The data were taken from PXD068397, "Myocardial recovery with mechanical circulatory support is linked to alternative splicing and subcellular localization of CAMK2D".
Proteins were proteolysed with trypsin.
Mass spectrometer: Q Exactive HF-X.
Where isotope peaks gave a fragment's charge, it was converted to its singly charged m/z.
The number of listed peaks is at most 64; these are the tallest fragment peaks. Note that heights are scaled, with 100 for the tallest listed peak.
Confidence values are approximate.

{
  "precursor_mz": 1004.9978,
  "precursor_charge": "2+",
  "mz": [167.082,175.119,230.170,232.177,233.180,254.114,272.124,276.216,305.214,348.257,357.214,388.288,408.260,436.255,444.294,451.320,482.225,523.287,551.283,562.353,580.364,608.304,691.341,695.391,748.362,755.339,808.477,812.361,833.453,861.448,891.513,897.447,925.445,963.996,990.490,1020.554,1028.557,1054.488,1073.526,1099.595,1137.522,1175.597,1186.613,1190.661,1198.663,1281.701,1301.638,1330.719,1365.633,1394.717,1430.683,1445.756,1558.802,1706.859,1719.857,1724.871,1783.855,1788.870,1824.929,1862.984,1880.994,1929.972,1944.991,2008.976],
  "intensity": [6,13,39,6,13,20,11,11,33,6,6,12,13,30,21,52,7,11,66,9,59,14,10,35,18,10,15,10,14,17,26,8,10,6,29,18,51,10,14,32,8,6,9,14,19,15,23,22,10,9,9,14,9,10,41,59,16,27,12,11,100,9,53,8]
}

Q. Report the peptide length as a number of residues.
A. Residue count: 12.

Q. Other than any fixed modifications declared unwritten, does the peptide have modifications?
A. Yes. Modification list: a TMTpro tag on the N-terminus, oxidation on M4, oxidation on M8 and a TMTpro tag on K12.

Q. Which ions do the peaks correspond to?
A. y1 = 451.32, y2 = 580.36, y3 = 695.39, y4 = 808.48, b1 = 436.26, b2 = 551.28, b3 = 608.30, b4 = 755.34, b5 = 812.36, b6 = 925.45, b7 = 1054.49, y2-18 = 562.35, y5-64 = 891.51, y6-64 = 1020.55, y8-64 = 1190.66, y10-64 = 1394.72, b4-64 = 691.34, b5-64 = 748.36, b6-64 = 861.45, b7-64 = 990.49, b8-64 = 1137.52, b10-64 = 1365.63, a1 = 408.26, a2 = 523.29, a6 = 897.45, intact tag = 305.21

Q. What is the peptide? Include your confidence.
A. (+304.21)-MDGM(+15.99)GIEM(+15.99)IDEK(+304.21) - 99%